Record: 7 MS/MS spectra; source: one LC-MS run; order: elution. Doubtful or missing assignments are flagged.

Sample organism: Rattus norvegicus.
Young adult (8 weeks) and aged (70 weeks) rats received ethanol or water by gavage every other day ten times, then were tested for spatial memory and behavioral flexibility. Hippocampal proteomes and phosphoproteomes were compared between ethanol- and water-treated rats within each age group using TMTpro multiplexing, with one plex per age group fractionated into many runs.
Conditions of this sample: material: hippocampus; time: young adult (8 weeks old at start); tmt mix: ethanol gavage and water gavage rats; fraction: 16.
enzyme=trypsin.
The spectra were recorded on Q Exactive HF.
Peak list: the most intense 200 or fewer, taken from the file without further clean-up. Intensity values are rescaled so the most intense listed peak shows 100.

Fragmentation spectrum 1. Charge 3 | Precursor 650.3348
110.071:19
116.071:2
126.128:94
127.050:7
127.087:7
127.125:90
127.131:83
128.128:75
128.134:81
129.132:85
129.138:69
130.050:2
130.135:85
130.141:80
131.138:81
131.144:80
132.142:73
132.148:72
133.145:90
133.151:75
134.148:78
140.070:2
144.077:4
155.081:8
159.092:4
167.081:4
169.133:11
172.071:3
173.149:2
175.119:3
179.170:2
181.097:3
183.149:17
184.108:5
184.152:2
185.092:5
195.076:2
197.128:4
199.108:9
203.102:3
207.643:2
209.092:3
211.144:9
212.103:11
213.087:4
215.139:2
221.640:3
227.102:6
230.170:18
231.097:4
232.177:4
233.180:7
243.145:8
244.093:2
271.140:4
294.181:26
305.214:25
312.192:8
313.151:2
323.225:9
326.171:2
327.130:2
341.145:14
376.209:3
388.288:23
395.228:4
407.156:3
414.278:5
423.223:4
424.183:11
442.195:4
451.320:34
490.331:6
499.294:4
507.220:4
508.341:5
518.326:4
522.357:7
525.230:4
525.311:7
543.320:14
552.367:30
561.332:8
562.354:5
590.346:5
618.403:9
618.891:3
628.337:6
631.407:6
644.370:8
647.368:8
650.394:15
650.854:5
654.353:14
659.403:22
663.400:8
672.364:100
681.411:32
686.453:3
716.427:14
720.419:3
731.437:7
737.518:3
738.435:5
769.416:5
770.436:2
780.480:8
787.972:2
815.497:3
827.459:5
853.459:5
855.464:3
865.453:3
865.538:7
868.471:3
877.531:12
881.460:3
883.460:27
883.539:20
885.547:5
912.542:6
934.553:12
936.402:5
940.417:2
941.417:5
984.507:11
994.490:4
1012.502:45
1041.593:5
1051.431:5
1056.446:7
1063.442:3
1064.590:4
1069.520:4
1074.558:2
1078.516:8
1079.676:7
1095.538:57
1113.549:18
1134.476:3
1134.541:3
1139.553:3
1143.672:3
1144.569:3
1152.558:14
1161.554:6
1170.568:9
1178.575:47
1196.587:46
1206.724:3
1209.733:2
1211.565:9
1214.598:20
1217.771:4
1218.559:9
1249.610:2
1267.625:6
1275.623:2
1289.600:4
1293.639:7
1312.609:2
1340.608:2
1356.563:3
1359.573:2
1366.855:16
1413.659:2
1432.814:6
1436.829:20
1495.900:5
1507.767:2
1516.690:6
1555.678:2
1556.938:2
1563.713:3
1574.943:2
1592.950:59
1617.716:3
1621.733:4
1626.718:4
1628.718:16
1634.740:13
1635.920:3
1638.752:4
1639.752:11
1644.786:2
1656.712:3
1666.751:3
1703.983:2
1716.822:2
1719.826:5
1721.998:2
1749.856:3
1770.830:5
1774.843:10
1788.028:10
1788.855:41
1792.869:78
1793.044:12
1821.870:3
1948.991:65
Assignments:
451.320,y1
508.341,y2
738.435,y4
853.459,y5
1218.559,y8
1289.600,y9
561.332,b2
731.437,b4
1211.565,b8
1340.608,b9
490.331,y2-H2O
720.419,y4-H2O
543.320,b2-H2O
1312.609,a9
1948.991,p
305.214,intact tag
126.128,reporter ion
127.125,reporter ion
127.131,reporter ion
128.128,reporter ion
128.134,reporter ion
129.132,reporter ion
129.138,reporter ion
130.135,reporter ion
130.141,reporter ion
131.138,reporter ion
131.144,reporter ion
132.142,reporter ion
132.148,reporter ion
133.145,reporter ion
133.151,reporter ion
134.148,reporter ion
Best hit: (tmtpro)-QQVAPMDDETGK(tmtpro) + a sodium ion in place of a proton (+21.982 Da) (site open)
P(correct): 40%
Close rivals: nothing close

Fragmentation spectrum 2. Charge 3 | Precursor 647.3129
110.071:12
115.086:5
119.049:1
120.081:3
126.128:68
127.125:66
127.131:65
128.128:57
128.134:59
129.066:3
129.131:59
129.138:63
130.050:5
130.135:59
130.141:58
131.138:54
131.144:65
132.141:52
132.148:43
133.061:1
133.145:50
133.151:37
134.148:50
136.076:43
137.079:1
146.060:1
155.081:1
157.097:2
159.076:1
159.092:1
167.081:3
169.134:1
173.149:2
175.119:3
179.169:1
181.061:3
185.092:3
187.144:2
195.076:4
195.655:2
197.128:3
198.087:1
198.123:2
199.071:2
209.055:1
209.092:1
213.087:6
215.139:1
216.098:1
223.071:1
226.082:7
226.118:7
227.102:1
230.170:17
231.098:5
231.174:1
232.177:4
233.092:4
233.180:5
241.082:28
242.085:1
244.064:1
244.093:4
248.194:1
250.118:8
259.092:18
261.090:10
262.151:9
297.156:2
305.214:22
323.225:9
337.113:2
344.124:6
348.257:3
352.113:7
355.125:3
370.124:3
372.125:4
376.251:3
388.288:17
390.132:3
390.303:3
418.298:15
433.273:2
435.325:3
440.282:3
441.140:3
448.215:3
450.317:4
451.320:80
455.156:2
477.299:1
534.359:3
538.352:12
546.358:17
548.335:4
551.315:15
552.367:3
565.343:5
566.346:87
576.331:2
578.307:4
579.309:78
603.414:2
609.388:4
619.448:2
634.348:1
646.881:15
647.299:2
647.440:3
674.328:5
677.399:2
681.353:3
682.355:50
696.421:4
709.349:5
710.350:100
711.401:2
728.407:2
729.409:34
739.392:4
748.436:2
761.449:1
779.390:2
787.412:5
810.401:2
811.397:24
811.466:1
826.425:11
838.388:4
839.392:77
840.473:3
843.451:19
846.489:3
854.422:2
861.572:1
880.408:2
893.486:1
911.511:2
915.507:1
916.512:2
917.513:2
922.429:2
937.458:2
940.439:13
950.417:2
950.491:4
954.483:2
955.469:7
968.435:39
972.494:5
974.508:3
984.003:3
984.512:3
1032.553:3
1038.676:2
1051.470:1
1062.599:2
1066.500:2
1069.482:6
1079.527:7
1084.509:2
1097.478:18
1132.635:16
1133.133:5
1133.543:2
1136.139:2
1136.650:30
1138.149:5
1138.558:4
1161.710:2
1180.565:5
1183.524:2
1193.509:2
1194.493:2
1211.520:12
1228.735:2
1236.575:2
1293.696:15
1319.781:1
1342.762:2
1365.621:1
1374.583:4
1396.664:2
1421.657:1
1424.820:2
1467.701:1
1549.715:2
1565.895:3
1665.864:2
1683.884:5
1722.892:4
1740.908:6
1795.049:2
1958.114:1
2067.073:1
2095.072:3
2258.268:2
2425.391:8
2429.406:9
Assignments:
451.320,y1
566.346,y2
729.409,y3
843.451,y4
972.494,y5
579.309,b2
710.350,b3
839.392,b4
968.435,b5
1097.478,b6
1211.520,b7
1374.583,b8
548.335,y2-H2O
711.401,y3-H2O
826.425,y4-NH3
954.483,y5-H2O
955.469,y5-NH3
1084.509,y6-NH3
950.417,b5-H2O
1193.509,b7-H2O
1194.493,b7-NH3
551.315,a2
682.355,a3
811.397,a4
940.439,a5
1069.482,a6
1183.524,a7
216.098,internal-EN-CO
226.082,internal-EN-H2O
231.098,internal-EE-CO
241.082,internal-EE-H2O
244.093,internal-EN
259.092,internal-EE
261.090,internal-ME
372.125,internal-MEE-H2O
390.132,internal-MEE
136.076,Imm-Y
305.214,intact tag
126.128,reporter ion
127.125,reporter ion
127.131,reporter ion
128.128,reporter ion
128.134,reporter ion
129.131,reporter ion
129.138,reporter ion
130.135,reporter ion
130.141,reporter ion
131.138,reporter ion
131.144,reporter ion
132.141,reporter ion
132.148,reporter ion
133.145,reporter ion
133.151,reporter ion
134.148,reporter ion
137.079,Imm-Y+i
242.085,internal-EE-H2O+i
Best hit: (tmtpro)-Q(-nh3)YMEEENYDK(tmtpro)
P(correct): 50%
Close rivals: nothing close

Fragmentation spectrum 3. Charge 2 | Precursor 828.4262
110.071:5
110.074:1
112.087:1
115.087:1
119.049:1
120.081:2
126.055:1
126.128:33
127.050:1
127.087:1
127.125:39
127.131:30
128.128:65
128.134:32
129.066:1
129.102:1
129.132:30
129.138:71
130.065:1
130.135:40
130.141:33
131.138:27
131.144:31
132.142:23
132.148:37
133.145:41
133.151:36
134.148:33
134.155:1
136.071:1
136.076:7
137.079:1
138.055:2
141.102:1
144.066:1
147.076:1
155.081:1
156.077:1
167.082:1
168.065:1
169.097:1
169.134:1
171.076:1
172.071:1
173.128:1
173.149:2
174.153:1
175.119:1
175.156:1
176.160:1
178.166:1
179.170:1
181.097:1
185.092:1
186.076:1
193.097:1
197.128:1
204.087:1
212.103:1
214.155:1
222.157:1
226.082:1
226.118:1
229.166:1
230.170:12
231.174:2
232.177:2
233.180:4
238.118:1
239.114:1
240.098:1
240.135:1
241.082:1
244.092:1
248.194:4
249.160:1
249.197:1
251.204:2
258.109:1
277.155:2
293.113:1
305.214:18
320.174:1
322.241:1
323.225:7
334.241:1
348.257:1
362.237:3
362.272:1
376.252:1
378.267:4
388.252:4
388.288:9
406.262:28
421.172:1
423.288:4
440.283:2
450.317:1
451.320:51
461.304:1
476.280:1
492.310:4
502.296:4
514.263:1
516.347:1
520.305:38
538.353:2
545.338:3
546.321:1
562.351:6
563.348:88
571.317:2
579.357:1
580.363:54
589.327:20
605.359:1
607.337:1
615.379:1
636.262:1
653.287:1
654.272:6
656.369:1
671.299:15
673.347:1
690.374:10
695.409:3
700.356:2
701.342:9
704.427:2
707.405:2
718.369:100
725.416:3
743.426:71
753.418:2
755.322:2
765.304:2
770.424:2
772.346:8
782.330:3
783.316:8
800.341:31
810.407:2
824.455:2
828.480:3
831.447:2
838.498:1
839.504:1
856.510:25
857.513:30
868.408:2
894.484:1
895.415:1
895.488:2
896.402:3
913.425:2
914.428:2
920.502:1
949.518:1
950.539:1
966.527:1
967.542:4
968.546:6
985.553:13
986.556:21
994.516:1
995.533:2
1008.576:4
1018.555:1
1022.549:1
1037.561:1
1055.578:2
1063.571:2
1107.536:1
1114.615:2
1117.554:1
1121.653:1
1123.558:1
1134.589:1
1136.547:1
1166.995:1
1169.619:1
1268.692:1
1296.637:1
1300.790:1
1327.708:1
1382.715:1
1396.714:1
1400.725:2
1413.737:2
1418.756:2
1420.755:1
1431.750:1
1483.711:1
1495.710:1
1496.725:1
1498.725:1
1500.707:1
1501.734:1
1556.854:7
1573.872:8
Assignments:
451.320,y1
580.363,y2
743.426,y3
856.510,y4
985.553,y5
1136.547,y6
406.262,b1
520.305,b2
671.299,b3
800.341,b4
913.425,b5
562.351,y2-H2O
725.416,y3-H2O
838.498,y4-H2O
967.542,y5-H2O
502.296,b2-H2O
653.287,b3-H2O
654.272,b3-NH3
782.330,b4-H2O
783.316,b4-NH3
895.415,b5-H2O
896.402,b5-NH3
378.267,a1
492.310,a2
772.346,a4
249.160,internal-LY-CO
277.155,internal-LY
293.113,internal-YE
136.076,Imm-Y
305.214,intact tag
126.128,reporter ion
127.125,reporter ion
127.131,reporter ion
128.128,reporter ion
128.134,reporter ion
129.132,reporter ion
129.138,reporter ion
130.135,reporter ion
130.141,reporter ion
131.138,reporter ion
131.144,reporter ion
132.142,reporter ion
132.148,reporter ion
133.145,reporter ion
133.151,reporter ion
134.148,reporter ion
134.155,reporter ion
137.079,Imm-Y+i
Best hit: (tmtpro)-TNC(triox)ELYEK(tmtpro)
P(correct): 90%
Close rivals: nothing close
Modified residues: a TMTpro tag on the N-terminus, trioxidation on C3 and a TMTpro tag on K8; Error: +0.6 ppm; Bonds covered: 7 of 7; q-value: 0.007

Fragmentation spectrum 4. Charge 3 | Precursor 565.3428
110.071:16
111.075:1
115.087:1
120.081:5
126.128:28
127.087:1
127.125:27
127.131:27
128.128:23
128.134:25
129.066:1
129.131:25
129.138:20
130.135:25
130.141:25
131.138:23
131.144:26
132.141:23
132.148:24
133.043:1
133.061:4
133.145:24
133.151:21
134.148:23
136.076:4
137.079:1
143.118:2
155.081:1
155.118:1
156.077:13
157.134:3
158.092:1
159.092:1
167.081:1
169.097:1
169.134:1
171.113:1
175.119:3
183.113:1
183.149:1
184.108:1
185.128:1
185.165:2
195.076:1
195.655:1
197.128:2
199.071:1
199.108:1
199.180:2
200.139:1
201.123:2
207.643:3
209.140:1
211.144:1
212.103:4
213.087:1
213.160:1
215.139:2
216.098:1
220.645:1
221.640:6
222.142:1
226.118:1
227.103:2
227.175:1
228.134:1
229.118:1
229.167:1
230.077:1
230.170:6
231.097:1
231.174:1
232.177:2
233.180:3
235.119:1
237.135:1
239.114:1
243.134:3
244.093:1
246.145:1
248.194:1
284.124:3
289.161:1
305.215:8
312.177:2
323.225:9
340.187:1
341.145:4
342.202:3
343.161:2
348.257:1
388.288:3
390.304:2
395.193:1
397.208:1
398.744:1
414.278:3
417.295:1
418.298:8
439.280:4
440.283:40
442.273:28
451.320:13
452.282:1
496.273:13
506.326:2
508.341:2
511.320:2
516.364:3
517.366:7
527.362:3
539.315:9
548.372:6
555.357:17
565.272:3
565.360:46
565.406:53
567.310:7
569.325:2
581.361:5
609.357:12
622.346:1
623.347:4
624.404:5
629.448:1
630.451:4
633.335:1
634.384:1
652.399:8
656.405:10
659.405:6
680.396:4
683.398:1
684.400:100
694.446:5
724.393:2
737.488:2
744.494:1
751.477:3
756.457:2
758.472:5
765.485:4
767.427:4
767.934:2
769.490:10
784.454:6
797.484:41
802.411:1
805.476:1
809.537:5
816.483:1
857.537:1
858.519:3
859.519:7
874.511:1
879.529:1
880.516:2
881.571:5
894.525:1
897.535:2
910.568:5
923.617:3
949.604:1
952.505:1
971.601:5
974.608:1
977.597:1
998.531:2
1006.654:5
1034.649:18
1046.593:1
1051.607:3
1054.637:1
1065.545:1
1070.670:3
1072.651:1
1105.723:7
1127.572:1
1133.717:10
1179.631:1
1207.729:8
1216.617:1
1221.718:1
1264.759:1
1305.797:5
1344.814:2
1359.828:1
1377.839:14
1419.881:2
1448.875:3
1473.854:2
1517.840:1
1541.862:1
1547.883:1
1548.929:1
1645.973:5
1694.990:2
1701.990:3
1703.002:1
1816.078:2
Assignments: none
Best hit: no peptide assigned

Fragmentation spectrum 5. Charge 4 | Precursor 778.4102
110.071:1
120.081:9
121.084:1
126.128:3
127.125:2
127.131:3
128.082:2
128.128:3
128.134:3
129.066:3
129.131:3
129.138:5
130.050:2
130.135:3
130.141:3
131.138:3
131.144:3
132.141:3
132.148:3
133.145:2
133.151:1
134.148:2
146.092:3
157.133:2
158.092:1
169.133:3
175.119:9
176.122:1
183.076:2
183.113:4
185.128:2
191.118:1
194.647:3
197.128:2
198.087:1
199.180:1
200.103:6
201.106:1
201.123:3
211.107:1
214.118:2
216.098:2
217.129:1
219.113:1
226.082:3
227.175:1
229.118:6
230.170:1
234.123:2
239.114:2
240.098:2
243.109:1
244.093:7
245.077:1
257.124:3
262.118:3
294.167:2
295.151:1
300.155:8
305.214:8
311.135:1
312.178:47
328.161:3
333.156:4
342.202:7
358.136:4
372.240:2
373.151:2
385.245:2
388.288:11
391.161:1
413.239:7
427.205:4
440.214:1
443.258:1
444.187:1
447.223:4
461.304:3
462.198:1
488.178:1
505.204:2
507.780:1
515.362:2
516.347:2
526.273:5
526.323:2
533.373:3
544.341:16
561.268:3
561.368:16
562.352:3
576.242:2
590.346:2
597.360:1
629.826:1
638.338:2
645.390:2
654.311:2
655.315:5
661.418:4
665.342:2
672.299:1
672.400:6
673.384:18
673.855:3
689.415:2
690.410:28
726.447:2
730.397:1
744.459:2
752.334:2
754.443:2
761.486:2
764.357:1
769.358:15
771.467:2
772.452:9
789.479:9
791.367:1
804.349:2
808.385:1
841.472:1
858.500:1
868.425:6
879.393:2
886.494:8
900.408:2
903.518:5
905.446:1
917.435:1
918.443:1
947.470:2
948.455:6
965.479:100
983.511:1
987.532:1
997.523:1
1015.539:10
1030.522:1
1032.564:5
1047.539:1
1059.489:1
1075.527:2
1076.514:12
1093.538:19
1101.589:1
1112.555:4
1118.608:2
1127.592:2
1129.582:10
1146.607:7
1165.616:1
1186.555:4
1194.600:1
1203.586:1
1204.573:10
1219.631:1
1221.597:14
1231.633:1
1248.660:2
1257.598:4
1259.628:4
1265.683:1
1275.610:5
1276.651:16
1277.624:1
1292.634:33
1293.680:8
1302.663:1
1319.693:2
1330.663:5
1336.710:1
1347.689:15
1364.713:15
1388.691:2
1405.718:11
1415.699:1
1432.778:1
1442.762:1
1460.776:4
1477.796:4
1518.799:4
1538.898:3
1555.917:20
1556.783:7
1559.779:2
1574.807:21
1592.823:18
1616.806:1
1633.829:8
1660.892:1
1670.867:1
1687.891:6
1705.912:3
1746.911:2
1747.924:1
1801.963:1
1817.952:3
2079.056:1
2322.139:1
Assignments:
175.119,y1
312.178,y2
427.205,y3
526.273,y4
655.315,y5
328.161,y5(2+)
219.113,y5(3+)
769.358,y6
257.124,y6(3+)
868.425,y7
965.479,y8
1093.538,y9
1221.597,y10
1292.634,y11
1405.718,y12
1518.799,y13
1633.829,y14
1746.911,y15
1817.952,y16
2079.056,y18
2322.139,y20
561.368,b2
690.410,b3
789.479,b4
903.518,b5
1032.564,b6
1146.607,b7
1293.680,b8
1364.713,b9
1477.796,b10
1592.823,b11
1705.912,b12
158.092,y1-NH3
294.167,y2-H2O
295.151,y2-NH3
752.334,y6-NH3
947.470,y8-H2O
948.455,y8-NH3
1075.527,y9-H2O
1076.514,y9-NH3
1203.586,y10-H2O
1204.573,y10-NH3
1388.691,y12-NH3
1616.806,y14-NH3
544.341,b2-NH3
672.400,b3-H2O
673.384,b3-NH3
771.467,b4-H2O
772.452,b4-NH3
886.494,b5-NH3
443.258,b5-H2O(2+)
1015.539,b6-NH3
507.780,b6-H2O(2+)
1129.582,b7-NH3
1276.651,b8-NH3
638.338,b8-H2O(2+)
1347.689,b9-NH3
673.855,b9-H2O(2+)
1460.776,b10-NH3
730.397,b10-H2O(2+)
1574.807,b11-H2O
1687.891,b12-H2O
1801.963,b13-NH3
533.373,a2
761.486,a4
1118.608,a7
1265.683,a8
1336.710,a9
157.133,internal-AI-CO
169.133,internal-PV-CO
185.128,internal-AI
197.128,internal-PV
199.180,internal-LI-CO
200.103,internal-AQ
201.123,internal-EV-CO
211.107,internal-EV-H2O
214.118,internal-VN
216.098,internal-NE-CO
226.082,internal-NE-H2O
227.175,internal-LI
229.118,internal-EV
234.123,internal-NF-CO
244.093,internal-NE
262.118,internal-NF
300.155,internal-AID
333.156,internal-NFA
342.202,internal-IDL
358.136,internal-NEN
373.151,internal-ENF-H2O
391.161,internal-ENF
413.239,internal-AIDL
440.214,internal-PVNE
447.223,internal-FAID
462.198,internal-ENFA
505.204,internal-NENF
562.352,internal-K(tmtpro)E
654.311,internal-PVNEVD
661.418,internal-K(tmtpro)EV
110.071,Imm-H
120.081,Imm-F
305.214,intact tag
126.128,reporter ion
127.125,reporter ion
127.131,reporter ion
128.128,reporter ion
128.134,reporter ion
129.131,reporter ion
129.138,reporter ion
130.135,reporter ion
130.141,reporter ion
131.138,reporter ion
131.144,reporter ion
132.141,reporter ion
132.148,reporter ion
133.145,reporter ion
133.151,reporter ion
134.148,reporter ion
121.084,Imm-F+i
176.122,y1+i
201.106,internal-AQ+i
1747.924,y15+i
Best hit: QK(tmtpro)EVNENFAIDLIAQQPVNEVDHR
P(correct): 99%
Close rivals: nothing close
Modified residues: a TMTpro tag on K2; Error: -0.0 ppm; Bonds covered: 22 of 23; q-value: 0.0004

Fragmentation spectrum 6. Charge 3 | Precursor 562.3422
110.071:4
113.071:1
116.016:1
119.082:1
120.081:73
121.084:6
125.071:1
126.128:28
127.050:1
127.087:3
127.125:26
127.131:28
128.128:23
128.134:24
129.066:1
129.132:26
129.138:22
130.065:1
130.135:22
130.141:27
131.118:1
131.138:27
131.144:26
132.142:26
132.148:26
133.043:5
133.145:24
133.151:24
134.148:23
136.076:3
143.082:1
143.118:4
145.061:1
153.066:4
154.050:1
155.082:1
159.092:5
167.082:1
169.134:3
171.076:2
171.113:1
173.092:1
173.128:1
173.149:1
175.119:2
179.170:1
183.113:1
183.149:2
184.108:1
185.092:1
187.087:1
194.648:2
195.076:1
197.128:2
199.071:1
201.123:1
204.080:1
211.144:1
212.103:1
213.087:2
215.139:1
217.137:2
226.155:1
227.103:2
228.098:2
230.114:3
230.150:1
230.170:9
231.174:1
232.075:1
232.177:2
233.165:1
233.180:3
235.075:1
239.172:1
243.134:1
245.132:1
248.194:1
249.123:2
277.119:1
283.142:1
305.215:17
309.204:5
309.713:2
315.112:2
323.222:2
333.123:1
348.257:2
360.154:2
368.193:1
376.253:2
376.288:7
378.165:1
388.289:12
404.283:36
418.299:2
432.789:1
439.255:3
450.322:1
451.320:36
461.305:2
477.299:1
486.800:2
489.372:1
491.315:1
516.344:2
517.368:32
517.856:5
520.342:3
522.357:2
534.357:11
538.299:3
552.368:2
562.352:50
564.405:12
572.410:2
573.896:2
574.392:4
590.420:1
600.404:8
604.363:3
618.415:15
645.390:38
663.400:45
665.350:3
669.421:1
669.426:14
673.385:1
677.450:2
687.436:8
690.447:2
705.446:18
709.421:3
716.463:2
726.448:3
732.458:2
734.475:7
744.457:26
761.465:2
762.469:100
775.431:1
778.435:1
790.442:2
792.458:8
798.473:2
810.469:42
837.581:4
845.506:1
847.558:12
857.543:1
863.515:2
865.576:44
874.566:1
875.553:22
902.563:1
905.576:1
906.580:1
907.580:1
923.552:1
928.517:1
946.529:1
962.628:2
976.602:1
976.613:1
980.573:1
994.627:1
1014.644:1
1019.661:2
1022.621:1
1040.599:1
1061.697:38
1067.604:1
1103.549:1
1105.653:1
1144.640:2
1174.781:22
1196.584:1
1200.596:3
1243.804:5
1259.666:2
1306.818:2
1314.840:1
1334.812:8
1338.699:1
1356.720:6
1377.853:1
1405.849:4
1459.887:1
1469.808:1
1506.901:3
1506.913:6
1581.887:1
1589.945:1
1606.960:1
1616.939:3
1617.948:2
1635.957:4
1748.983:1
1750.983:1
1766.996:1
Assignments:
451.320,y1
534.357,y2
663.400,y3
810.469,y4
923.552,y5
980.573,y6
1067.604,y7
404.283,b1
517.368,b2
618.415,b3
705.446,b4
762.469,b5
875.553,b6
1022.621,b7
516.344,y2-H2O
645.390,y3-H2O
792.458,y4-H2O
600.404,b3-H2O
687.436,b4-H2O
744.457,b5-H2O
857.543,b6-H2O
376.288,a1
489.372,a2
590.420,a3
677.450,a4
734.475,a5
847.558,a6
994.627,a7
127.050,internal-SG-H2O
143.118,internal-GI-CO
145.061,internal-SG
171.113,internal-GI
185.092,internal-ET(-h2o)-CO
195.076,internal-ET(-h2o)-H2O
197.128,internal-LT-H2O
213.087,internal-ET(-h2o)
215.139,internal-LT
249.123,internal-FE-CO
277.119,internal-FE
360.154,internal-FET(-h2o)
120.081,Imm-F
305.215,intact tag
126.128,reporter ion
127.125,reporter ion
127.131,reporter ion
128.128,reporter ion
128.134,reporter ion
129.132,reporter ion
129.138,reporter ion
130.135,reporter ion
130.141,reporter ion
131.138,reporter ion
131.144,reporter ion
132.142,reporter ion
132.148,reporter ion
133.145,reporter ion
133.151,reporter ion
134.148,reporter ion
121.084,Imm-F+i
Best hit: (tmtpro)-VLTSGIFET(-h2o)K(tmtpro)
P(correct): 75%
Close rivals: (tmtpro)-VLTSGIFE(-h2o)TK(tmtpro) - 15%

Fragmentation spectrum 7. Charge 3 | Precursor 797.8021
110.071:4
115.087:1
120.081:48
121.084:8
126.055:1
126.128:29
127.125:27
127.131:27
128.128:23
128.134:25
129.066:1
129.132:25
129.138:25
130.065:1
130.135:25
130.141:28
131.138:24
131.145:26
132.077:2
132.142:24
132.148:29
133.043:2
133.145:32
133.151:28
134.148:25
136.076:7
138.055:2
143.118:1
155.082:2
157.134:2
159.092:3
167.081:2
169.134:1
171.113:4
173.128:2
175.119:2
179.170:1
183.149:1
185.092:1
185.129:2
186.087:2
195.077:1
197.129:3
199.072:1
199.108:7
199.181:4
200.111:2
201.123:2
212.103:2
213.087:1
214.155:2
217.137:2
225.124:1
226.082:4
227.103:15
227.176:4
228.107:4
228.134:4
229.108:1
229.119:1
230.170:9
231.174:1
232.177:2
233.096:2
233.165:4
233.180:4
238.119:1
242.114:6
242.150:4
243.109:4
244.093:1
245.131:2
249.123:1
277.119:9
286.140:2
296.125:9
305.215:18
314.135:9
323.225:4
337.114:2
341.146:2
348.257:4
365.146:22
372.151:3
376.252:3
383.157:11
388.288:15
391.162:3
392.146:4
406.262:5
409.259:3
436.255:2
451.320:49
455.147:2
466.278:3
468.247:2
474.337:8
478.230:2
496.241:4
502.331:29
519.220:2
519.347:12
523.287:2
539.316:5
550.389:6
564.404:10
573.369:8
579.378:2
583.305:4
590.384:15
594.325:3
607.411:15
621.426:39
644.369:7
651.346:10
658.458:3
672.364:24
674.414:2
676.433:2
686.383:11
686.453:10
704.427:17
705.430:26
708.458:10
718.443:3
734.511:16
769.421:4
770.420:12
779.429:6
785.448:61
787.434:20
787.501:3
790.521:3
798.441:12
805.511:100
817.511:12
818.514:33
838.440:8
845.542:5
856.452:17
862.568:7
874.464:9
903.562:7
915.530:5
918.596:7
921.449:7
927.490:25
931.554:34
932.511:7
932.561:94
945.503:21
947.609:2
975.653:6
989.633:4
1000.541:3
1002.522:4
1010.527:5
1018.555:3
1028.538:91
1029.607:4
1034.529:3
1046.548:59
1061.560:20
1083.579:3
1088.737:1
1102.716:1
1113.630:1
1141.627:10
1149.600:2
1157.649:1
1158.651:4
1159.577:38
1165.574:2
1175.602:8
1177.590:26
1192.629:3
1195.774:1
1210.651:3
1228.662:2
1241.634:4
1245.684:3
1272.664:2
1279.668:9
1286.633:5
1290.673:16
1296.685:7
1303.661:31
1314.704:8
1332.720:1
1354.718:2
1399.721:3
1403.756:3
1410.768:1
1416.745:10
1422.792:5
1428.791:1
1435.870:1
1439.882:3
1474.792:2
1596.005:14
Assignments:
451.320,y1
564.404,y2
621.426,y3
734.511,y4
862.568,y5
975.653,y6
1088.737,y7
672.364,b4
785.448,b5
932.511,b6
1061.560,b7
1175.602,b8
1303.661,b9
1416.745,b10
845.542,y5-NH3
1286.633,b9-NH3
1399.721,b10-NH3
644.369,a4
372.151,internal-ENQ
391.162,internal-FEN
519.220,internal-FENQ
120.081,Imm-F
305.215,intact tag
126.128,reporter ion
127.125,reporter ion
127.131,reporter ion
128.128,reporter ion
128.134,reporter ion
129.132,reporter ion
129.138,reporter ion
130.135,reporter ion
130.141,reporter ion
131.138,reporter ion
131.145,reporter ion
132.142,reporter ion
132.148,reporter ion
133.145,reporter ion
133.151,reporter ion
134.148,reporter ion
121.084,Imm-F+i
Best hit: (tmtpro)-N(-nh3)NGVLFENQLLQIGLK(tmtpro)
P(correct): 35%
Close rivals: (tmtpro)-NN(-nh3)GVLFENQLLQIGLK(tmtpro) - 35%